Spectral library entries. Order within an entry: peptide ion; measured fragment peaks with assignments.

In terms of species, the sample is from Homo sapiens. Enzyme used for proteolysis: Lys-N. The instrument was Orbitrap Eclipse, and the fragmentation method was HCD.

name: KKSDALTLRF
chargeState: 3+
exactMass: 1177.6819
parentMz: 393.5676
mz: [120.081,129.103,136.076,139.268,148.060,155.376,180.986,187.145,229.040,243.137,253.777,255.653,299.681,305.159,308.195,322.186,323.540,389.251,435.266,446.607,446.935,530.293,536.320,643.363,650.405,654.337,671.368,971.584]
intensity: [95,177,96,54,61,61,61,61,224,83,56,78,137,109,240,69,77,75,278,80,75,195,1000,89,67,156,231,71]
ion: ["imm F","b2^2",null,null,null,null,null,null,null,null,null,null,null,"y2-NH3",null,"y2",null,null,"y3",null,null,"b5","y4",null,null,null,null,null]
Confidence: 99%

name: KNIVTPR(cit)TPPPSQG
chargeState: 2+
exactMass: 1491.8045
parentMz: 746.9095
mz: [129.102,185.129,186.087,187.071,195.112,204.098,228.135,229.018,243.144,356.188,361.186,379.196,388.181,427.304,455.298,456.269,485.235,485.319,489.248,507.258,528.349,538.333,539.327,556.343,564.276,565.266,582.287,683.336,690.962,767.474,832.500,850.503,868.526,876.494,893.521,894.498,911.532,920.449,937.471,1271.703]
intensity: [112,52,57,56,30,66,43,41,52,33,34,33,106,29,84,33,357,33,32,58,60,83,34,261,58,41,1000,106,30,50,42,48,105,37,79,152,151,35,91,30]
ion: [null,null,"y2-H2O","y2-NH3","internal-PP","y2","internal-NI",null,"b2",null,null,"internal-PPPS","y4","a4","b4","b8^2","y5",null,null,"internal-PPPSQ","a5","b5-H2O",null,"b5","y6-H2O","y6-NH3","y6","y7",null,null,null,null,null,null,"b8-H2O","b8-NH3","b8","y9-NH3","y9","b12-H2O"]
Confidence: 90%